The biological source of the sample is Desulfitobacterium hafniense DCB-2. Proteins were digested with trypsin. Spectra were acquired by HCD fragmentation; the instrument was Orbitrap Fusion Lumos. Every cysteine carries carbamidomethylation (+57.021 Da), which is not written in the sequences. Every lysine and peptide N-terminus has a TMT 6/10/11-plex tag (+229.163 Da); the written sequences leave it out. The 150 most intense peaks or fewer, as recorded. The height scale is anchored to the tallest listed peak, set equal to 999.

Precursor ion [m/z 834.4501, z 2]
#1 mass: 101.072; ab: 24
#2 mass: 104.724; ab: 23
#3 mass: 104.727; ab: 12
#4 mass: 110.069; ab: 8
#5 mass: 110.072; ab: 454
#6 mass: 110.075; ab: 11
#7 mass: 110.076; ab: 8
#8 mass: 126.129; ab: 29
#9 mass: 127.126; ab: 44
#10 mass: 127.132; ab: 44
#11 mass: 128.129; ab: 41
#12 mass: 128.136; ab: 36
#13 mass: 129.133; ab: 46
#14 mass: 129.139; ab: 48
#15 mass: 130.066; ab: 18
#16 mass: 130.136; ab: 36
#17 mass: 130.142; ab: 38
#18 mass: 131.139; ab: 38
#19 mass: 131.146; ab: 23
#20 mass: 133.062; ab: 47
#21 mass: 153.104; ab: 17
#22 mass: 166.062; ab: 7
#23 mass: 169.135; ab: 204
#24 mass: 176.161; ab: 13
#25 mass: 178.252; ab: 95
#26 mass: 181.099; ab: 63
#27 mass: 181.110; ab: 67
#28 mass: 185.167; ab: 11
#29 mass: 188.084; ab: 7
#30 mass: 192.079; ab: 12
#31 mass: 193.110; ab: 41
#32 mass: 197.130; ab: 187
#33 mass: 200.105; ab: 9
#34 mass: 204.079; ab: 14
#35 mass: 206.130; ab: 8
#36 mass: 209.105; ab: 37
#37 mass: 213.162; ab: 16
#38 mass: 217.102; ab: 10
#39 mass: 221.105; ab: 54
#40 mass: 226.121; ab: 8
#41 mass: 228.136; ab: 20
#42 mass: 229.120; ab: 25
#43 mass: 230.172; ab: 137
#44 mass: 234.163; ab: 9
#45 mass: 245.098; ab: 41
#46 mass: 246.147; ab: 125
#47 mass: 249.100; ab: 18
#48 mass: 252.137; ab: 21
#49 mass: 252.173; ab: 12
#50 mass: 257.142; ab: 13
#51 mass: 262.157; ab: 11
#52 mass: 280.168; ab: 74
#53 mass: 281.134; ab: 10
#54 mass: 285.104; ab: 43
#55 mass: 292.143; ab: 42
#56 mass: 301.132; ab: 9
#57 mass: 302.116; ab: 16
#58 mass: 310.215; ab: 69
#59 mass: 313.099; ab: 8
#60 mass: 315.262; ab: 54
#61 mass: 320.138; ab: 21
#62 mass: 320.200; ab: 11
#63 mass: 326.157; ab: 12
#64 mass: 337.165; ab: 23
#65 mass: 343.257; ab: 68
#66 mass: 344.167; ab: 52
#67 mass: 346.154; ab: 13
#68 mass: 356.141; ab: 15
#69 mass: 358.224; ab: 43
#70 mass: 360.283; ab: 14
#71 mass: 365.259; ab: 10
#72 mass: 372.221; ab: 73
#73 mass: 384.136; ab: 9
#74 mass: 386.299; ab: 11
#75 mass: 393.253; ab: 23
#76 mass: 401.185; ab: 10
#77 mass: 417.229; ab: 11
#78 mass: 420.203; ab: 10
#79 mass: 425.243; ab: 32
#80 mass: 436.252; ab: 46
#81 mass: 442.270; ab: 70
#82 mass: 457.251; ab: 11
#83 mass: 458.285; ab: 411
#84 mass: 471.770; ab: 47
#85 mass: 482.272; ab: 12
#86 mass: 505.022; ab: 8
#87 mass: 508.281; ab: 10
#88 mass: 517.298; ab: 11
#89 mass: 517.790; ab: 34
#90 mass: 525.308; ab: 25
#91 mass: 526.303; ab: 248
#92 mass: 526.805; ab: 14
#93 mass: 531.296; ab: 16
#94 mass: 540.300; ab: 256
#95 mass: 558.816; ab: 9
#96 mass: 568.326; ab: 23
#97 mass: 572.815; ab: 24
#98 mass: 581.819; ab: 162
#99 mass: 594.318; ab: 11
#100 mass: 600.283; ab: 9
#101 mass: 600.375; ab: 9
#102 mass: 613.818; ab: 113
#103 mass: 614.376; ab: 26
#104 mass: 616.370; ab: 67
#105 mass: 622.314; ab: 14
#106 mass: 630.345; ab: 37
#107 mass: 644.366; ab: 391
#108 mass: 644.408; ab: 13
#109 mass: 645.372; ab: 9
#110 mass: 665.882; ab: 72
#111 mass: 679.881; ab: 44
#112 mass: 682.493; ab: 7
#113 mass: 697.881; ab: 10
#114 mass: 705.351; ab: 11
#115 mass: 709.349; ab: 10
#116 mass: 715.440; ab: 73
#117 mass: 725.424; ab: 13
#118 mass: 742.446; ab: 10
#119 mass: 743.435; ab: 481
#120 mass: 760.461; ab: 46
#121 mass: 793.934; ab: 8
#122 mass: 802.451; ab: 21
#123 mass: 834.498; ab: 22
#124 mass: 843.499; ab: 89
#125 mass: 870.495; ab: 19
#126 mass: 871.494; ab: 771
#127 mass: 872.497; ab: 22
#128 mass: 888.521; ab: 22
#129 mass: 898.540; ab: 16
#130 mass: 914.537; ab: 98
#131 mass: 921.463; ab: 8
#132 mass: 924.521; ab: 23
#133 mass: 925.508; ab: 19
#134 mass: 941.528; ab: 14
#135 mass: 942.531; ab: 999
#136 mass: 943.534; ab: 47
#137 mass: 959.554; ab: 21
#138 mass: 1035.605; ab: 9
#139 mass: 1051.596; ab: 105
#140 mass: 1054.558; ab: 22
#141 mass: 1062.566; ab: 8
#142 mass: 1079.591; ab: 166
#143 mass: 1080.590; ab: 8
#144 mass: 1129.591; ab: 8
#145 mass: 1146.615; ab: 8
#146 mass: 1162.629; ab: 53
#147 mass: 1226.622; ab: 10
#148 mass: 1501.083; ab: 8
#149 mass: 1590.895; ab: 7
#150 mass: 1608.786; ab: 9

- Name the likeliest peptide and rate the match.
  IDWVQAHM[Oxidation]PVLN [0.99]

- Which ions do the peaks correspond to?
  Q immonium 101.072; H immonium 110.072; tag reporter 126.129; tag reporter 127.126; tag reporter 127.132; tag reporter 128.129; tag reporter 128.136; tag reporter 129.133; tag reporter 129.139; tag reporter 130.136; tag reporter 130.142; tag reporter 131.139; tag reporter 131.146; y1 133.062; internal PV-CO 169.135; internal AH-CO 181.110; internal VL-CO 185.167; internal PV 197.130; internal QA 200.105; internal AH 209.105; internal VL 213.162; internal M[Oxidation]P-CO 217.102; y2-H2O 228.136; y2-NH3 229.120; tag ion 230.172; internal M[Oxidation]P 245.098; y2 246.147; internal HM[Oxidation] 285.104; internal DW 302.116; internal PVL 310.215; a1 315.262; internal QAH 337.165; b1 343.257; internal M[Oxidation]PV 344.167; internal AHM[Oxidation] 356.141; internal DWV 401.185; y4-NH3 425.243; y4 442.270; internal M[Oxidation]PVL 457.251; b2 458.285; y5-CH4SO 525.308; b7-H2O^2 531.296; b7^2 540.300; b8^2 613.818; a3 616.370; b3 644.366; b3+i 645.372; a4 715.440; b4-H2O 725.424; b4 743.435; parent-CH4SO^2 802.451; a5 843.499; b5 871.494; b5+i 872.497; a6 914.537; b6-H2O 924.521; b6-NH3 925.508; b6 942.531; b6+i 943.534; a7 1051.596; b7-NH3 1062.566; b7 1079.591; b7+i 1080.590; y10-CH4SO 1146.615; b8-CH4SO 1162.629; b8 1226.622

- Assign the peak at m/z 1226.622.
  The peak at m/z 1226.622 is the ion b8, which here means the first 8 residues (IDWVQAHM), charge 1+.

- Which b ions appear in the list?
  b1, b2, b3, b4, b5, b6, b7 and b8.

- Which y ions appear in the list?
  y1, y2 and y4.